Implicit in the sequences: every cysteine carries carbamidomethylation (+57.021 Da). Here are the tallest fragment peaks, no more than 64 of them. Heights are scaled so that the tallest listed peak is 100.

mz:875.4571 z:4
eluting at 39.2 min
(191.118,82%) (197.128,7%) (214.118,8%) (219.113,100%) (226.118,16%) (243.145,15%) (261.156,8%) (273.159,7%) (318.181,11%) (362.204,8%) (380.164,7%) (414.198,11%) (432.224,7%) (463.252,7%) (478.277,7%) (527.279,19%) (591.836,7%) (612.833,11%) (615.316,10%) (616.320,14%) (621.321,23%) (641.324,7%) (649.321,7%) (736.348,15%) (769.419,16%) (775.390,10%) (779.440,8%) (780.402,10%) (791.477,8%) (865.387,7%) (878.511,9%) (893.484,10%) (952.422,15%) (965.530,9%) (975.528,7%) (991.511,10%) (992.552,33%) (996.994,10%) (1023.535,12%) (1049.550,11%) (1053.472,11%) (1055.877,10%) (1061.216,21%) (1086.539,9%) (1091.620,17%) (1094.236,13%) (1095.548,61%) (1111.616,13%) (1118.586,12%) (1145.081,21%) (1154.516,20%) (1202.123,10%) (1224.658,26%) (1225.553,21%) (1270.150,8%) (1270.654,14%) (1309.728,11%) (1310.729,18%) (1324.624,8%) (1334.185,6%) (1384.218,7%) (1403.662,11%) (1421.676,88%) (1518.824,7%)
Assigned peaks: y2+ +NK at 261.16; y3+ +T at 362.20; y4+ +T at 463.25; y6+ +GT at 621.32; y7+ +D at 736.35; y8+ +E at 865.39; y9+ +S at 952.42; y10+ +T at 1053.47; y11+ +T at 1154.52; y12+ +A at 1225.55; y13+ +V at 1324.62; y14+ +P at 1421.68; y15++ +K at 775.39; y21++ at 1095.55; y22++ +V at 1145.08; y24++ +HI at 1270.15; y25++ +Q at 1334.19; y30+++ at 1061.22; y31+++ +V at 1094.24; b2+ +FA at 219.11; b3+ +V at 318.18; b4+ +N at 432.22; b12+ at 1309.73; b18++ at 975.53; y2-H2O+ at 243.15; y14-H2O+ at 1403.66; y21-H2O++ at 1086.54; a2+ at 191.12; int VP at 197.13; int VN at 214.12; int PTSQ at 414.20; int IVQH at 478.28; int PTSQI at 527.28; int PTSQIN at 641.32; y24++ M+1 at 1270.65; b12+ M+1 at 1310.73
Matches:
1. FAVNSTIVQHIVPTSQINKPVATTSEDGTTTNK (99%)
Formula: C151H248N42O53; Matched intensity: 69%; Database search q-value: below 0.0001; Protein match: Putative dynein light chain protein (CTHT_0045940, G0S9H8); Species: Chaetomium thermophilum; Measured neutral mass: 3497.799 Da

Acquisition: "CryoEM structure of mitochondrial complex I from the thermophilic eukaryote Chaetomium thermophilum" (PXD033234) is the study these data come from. Sample origin: Thermochaetoides thermophila. Digestion enzyme: trypsin. MS instrument: Orbitrap Fusion Lumos | fragmentation: HCD.